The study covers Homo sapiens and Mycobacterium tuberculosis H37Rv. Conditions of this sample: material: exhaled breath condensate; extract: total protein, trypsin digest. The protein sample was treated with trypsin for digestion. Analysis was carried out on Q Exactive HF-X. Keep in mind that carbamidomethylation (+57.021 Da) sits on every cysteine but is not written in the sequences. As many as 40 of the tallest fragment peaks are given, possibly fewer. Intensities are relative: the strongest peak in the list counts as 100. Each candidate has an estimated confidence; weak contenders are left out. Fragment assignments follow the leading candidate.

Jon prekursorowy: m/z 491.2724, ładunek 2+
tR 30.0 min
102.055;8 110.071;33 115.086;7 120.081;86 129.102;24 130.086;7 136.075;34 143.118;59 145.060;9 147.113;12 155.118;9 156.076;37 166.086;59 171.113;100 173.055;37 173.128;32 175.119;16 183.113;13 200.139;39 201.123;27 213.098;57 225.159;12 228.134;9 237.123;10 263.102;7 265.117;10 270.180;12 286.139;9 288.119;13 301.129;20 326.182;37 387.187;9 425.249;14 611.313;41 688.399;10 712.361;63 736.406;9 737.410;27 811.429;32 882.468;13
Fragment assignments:
102.06,immonium E
110.07,immonium H
143.12,a2
156.08,y1
171.11,b2
173.13,int VT-CO
183.11,int VT-H2O
201.12,int VT
213.10,y2
270.18,b3
286.14,int GEV
288.12,int TGE
326.18,y3
387.19,int VTGE
425.25,y4
611.31,y6
712.36,y7
811.43,y8
882.47,y9
Top hit: VAVTGEVLGH, 0.99
Calculated monoisotopic mass: 980.5291 Da | Precursor mass error: +1.2 ppm | Protein's organism: Mycobacterium tuberculosis | Precursor neutral mass: 980.530 Da | Termini: one end was not made by the enzyme | Stretches of unproven order: G5-E6